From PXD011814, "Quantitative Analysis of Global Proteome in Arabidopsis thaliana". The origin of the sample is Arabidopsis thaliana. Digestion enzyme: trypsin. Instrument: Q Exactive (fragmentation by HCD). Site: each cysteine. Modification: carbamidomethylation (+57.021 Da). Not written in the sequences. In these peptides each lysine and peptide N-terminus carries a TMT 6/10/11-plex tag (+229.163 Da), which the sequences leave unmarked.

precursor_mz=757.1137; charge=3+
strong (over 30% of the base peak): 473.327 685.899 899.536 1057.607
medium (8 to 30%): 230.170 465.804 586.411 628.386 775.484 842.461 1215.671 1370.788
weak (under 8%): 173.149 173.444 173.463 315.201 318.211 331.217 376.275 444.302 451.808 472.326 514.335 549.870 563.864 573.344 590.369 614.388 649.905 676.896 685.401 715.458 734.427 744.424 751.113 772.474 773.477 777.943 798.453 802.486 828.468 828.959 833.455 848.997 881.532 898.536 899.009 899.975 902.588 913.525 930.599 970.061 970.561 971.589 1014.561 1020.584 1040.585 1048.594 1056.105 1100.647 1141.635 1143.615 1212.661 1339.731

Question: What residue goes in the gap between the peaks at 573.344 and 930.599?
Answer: It works out to 357.255, which fits lysine (K) with a TMT 6/10/11-plex tag (residue mass 357.258).

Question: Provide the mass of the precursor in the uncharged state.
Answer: Applying (m/z − 1.00728) × 3 yields 2268.319 Da.

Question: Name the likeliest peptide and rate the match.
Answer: TIEKPVEDPSELPK - 99%

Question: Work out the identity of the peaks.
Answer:
ion	m/z
y1	376.275
y2	473.327
y3	586.411
y4	715.458
y5	802.486
y6	899.536
y7	1014.561
y8	1143.615
y10	1339.731
y11^2	848.997
y12^2	913.525
y13^2	970.061
b1	331.217
b2	444.302
b3	573.344
b4	930.599
b4^2	465.804
b5^2	514.335
b6^2	563.864
b7^2	628.386
b8	1370.788
b8^2	685.899
b9^2	734.427
b10^2	777.943
b11^2	842.461
b12^2	899.009
y6-H2O	881.532
b8-H2O^2	676.896
b11-H2O^2	833.455
prec-H2O^3	751.113
intact tag	230.170
y13^2 iso1	970.561

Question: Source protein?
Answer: Glutamine synthetase, chloroplastic/mitochondrial (GLN2, Q43127), residues 97 to 110 (shared; other genes: 2).